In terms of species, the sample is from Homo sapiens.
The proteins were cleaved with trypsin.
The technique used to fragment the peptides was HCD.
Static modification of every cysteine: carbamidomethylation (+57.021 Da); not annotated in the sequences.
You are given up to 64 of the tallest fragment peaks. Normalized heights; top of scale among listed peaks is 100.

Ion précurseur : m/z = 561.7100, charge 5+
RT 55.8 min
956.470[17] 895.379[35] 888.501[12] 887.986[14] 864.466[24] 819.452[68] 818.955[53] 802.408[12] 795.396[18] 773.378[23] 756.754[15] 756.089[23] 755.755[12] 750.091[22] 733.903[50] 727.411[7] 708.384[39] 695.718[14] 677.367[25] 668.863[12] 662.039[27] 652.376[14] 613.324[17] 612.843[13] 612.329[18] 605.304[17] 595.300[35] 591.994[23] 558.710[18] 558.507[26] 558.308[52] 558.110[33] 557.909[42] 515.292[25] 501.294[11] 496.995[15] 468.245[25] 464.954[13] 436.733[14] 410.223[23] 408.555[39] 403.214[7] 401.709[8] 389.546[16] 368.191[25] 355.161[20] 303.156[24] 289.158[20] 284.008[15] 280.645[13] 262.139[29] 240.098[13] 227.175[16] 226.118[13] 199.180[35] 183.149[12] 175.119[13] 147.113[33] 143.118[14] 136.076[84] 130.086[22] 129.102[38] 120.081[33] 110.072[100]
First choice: (+42.01)-QGELHLTPLHGILQLRPSFSYLDK
Conf.: fairly confident
Could also be: -
Modified residues: acetylation on the N-terminus
Formula: C129H202N34O36
Precursor error: +4.1 ppm
Intensity explained: 48%
From protein: DNA-directed RNA polymerase III subunit RPC5 (POLR3E, Q9NVU0)
Species: Homo sapiens
Peak identities: 110.07: imm. H, 120.08: imm. F, 129.10: y1-H2O, 130.09: y1-NH3, 136.08: imm. Y, 147.11: y1, 262.14: y2, 558.11: parent-H2O^5, 558.31: parent-NH3^5, 558.51: parent-NH3^5 isotope, 558.71: parent-NH3^5 2nd isotope, 591.99: y15+++, 613.32: b11++, 662.04: y17+++, 677.37: y11++, 695.72: y18+++, 727.41: b19+++, 733.90: y12++, 818.96: y14++, 819.45: y14++ isotope, 956.47: y8